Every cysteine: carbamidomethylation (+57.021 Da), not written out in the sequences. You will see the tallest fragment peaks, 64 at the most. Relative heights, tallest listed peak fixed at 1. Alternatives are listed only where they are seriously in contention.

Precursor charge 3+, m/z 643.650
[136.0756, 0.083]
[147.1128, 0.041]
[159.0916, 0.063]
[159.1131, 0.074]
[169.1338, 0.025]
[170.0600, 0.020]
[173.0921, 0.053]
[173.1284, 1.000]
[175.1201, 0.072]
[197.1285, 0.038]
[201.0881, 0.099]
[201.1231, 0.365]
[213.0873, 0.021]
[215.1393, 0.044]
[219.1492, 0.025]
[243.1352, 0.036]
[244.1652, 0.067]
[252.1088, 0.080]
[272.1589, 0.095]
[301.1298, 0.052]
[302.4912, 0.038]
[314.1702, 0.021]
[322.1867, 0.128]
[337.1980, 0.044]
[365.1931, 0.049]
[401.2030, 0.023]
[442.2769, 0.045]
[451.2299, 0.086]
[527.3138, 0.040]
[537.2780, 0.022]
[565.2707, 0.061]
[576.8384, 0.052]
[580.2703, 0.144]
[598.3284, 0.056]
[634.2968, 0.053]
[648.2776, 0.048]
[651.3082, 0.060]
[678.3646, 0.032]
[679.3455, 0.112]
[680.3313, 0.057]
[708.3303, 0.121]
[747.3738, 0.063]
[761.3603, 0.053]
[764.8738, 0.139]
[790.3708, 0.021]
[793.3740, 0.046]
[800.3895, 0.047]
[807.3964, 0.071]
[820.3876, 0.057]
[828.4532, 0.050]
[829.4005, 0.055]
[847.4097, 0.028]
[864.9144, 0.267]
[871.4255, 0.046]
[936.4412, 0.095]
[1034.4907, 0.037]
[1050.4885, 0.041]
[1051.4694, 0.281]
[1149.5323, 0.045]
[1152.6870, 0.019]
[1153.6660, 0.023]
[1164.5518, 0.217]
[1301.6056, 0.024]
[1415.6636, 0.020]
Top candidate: SLAELGGHLDQ(deam)QVEEFR, probability 95%
Mods: deamidation on Q11; Chemical formula: C83H129N23O30; Bond coverage: 14 of 16; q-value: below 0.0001; Protein: Apolipoprotein A-IV (APOA4, P06727); Taxon: Homo sapiens; Observed mass: 1927.928 Da; Residues the ladder does not order: S1-L2
Marked peaks:
mz,ion
175.1201,y1
322.1867,y2
451.2299,y3
580.2703,y4
679.3455,y5
807.3964,y6
936.4412,y7
1051.4694,y8
1164.5518,y9
1301.6056,y10
651.3082,y10(2+)
1415.6636,y12
708.3303,y12(2+)
764.8738,y13(2+)
829.4005,y14(2+)
864.9144,y15(2+)
201.1231,b2
272.1589,b3
401.2030,b4
790.3708,y6-NH3
820.3876,y14-H2O(2+)
747.3738,b8-H2O
173.1284,a2
244.1652,a3
173.0921,int. AE-CO
201.0881,int. AE
215.1393,int. EL-CO
243.1352,int. EL
252.1088,int. GGH
314.1702,int. LAE
365.1931,int. LGGH

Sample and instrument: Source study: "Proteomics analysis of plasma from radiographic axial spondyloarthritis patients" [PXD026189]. The sample under study is from Homo sapiens. Conditions of this sample: material: depleted plasma; treatment: adalimumab; clinical group: axial spondyloarthritis, non-responder. The protease used was trypsin. Analysis was carried out on Q Exactive HF.